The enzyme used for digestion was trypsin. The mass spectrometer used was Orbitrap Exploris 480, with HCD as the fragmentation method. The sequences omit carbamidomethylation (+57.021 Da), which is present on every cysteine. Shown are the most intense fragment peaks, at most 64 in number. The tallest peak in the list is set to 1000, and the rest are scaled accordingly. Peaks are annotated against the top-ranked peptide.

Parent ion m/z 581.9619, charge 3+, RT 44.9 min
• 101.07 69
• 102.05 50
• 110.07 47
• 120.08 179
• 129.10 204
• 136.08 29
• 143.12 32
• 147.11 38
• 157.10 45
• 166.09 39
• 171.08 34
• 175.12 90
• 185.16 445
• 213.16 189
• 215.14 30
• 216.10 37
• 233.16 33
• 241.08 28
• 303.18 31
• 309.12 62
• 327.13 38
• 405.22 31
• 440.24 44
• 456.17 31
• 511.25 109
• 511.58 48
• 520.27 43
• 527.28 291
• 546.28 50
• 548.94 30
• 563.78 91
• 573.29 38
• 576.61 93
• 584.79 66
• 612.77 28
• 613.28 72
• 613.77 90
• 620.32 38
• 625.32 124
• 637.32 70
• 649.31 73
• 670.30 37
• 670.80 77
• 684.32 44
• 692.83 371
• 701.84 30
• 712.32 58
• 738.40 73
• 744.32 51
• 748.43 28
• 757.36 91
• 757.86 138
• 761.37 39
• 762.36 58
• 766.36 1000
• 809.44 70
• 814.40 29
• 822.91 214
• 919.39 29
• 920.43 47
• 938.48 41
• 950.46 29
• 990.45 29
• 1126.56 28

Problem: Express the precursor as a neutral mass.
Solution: 1742.864 Da [(m/z − 1.00728) × 3].

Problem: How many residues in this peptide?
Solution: It contains 14 residues.

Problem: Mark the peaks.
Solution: y1 +R at 175.12, y8++ at 527.28, y9++ +D at 584.79, y10++ +E at 649.31, y11++ +S at 692.83, y12++ +F at 766.36, y13++ +L at 822.91, y13+++ at 548.94, b2 +VL at 213.16, y11-NH3++ at 684.32, y12-H2O++ at 757.36, y12-NH3++ at 757.86, y13-NH3++ at 814.40, a2 at 185.16, Q immonium at 101.07, E immonium at 102.05, H immonium at 110.07, F immonium at 120.08

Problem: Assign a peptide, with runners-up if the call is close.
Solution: {"VLFSEDHIQETNRR": "99%"}
Further peaks fit a co-eluting peptide: QSQEFSTEALNAHQR, 3+, precursor 582.61. Ions: b2 at 216.10, y2 at 303.18, y3 at 440.24, y5 at 625.32, y6 at 738.40, y7 at 809.44, y8 at 938.48, y10 at 1126.56